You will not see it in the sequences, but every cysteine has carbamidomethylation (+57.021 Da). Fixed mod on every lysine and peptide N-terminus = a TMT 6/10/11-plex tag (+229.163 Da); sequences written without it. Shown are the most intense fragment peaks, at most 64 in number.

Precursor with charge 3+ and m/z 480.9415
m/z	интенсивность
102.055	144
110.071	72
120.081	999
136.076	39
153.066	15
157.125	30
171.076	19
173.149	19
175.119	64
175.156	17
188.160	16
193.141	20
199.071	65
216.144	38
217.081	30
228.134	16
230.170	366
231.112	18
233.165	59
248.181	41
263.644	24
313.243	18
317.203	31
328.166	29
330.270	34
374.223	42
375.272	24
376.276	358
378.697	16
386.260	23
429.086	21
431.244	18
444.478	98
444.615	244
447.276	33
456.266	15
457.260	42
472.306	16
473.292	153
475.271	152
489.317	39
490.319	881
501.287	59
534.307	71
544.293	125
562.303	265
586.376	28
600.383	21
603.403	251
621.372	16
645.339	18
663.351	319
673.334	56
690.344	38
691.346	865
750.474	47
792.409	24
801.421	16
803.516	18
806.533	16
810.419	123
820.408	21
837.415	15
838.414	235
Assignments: y1 = 376.28, y2 = 490.32, y3 = 603.40, y4 = 750.47, b1 = 317.20, b2 = 374.22, b3 = 475.27, b4 = 562.30, b5 = 691.35, b6 = 838.41, y2-H2O = 472.31, y2-NH3 = 473.29, y3-NH3 = 586.38, b3-H2O = 457.26, b4-H2O = 544.29, b5-H2O = 673.33, b6-H2O = 820.41, a3 = 447.28, a4 = 534.31, a5 = 663.35, a6 = 810.42, SE-H2O internal = 199.07, SE internal = 217.08, LN internal = 228.13, E immonium = 102.06, F immonium = 120.08, cleaved tag = 230.17
What it could be:
1. SGTSEFLNK (0.99)
PTMs: only the fixed ones | Chemical formula: C58[13C]8H107N13[15N]2O20 | Theoretical neutral mass: 1439.8026 Da | Backbone bonds with an ion: 8 of 8 | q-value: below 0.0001 | Protein: Endoplasmin (Hsp90b1, Q66HD0) | Location: 169-177 | Species: Rattus norvegicus | Precursor neutral mass: 1439.803 Da

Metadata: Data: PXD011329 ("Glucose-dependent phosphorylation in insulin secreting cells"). Sample source (organism): Rattus norvegicus. Sample details: strain: INS-1E; material: cell lysate; medium: Krebs-Ringer bicarbonate HEPES buffer; multiplexed conditions: high glucose 16.7 mM and low glucose 2.5 mM at 5, 30 and 60 min. The protein sample was treated with trypsin for digestion. Note that the instrument was LTQ Orbitrap Elite.